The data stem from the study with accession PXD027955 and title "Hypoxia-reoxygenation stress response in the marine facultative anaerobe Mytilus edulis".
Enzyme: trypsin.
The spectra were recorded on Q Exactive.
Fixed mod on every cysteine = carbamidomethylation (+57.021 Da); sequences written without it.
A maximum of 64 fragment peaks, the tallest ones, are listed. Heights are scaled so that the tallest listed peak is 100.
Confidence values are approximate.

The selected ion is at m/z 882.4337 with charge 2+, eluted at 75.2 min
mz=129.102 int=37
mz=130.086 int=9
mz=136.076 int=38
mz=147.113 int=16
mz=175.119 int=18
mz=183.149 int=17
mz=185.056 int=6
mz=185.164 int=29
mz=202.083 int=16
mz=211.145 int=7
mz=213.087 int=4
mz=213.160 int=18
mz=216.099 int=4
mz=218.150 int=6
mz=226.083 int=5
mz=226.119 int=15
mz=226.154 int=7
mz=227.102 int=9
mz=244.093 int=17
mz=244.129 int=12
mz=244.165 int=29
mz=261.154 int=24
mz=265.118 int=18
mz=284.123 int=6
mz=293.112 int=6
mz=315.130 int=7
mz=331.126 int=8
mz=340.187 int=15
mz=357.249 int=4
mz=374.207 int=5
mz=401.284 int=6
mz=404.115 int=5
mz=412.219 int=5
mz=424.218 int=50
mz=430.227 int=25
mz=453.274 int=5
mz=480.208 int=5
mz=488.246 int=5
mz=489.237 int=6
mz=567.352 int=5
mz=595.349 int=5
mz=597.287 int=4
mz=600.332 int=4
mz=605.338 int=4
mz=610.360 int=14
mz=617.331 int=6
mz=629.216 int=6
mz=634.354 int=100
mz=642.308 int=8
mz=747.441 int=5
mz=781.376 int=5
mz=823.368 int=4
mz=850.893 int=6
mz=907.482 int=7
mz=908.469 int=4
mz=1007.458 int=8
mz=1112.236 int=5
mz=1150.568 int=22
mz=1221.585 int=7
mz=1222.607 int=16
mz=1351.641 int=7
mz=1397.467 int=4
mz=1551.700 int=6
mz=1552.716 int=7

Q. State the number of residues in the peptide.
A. 15 residues.

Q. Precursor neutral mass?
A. Result 1762.853 Da; calc: (m/z − 1.00728) × 2.

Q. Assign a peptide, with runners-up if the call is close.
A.
  VLSNEANECLPIYNK	99%

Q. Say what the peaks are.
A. y5 (634.354), y3 (424.218), imm Y (136.076), y1-H2O (129.102), a2 (185.164), y2 (261.154), y9 (1150.568), b2 (213.160), int(NE) (244.093), int(LP-CO) (183.149), y1 (147.113), int(SN) (202.083), y2-NH3 (244.129), y1-NH3 (130.086), int(SNE) (331.126), int(LP) (211.145), y7 (907.482), y10 (1221.585), int(NEA) (315.130), y13+i (1552.716), y5-NH3 (617.331), y13 (1551.700), int(NE-H2O) (226.083), y6 (747.441), int(PIYN) (488.246), int(PIY) (374.207), int(NE-CO) (216.099), b6-NH3 (597.287)

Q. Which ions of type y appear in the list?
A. y1, y2, y3, y5, y6, y7, y9, y10 and y13.

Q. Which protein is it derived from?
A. Protein-serine/threonine kinase (MEDL_25261, A0A8S3RWW1), residues 355 to 369 (shared; other genes: 1).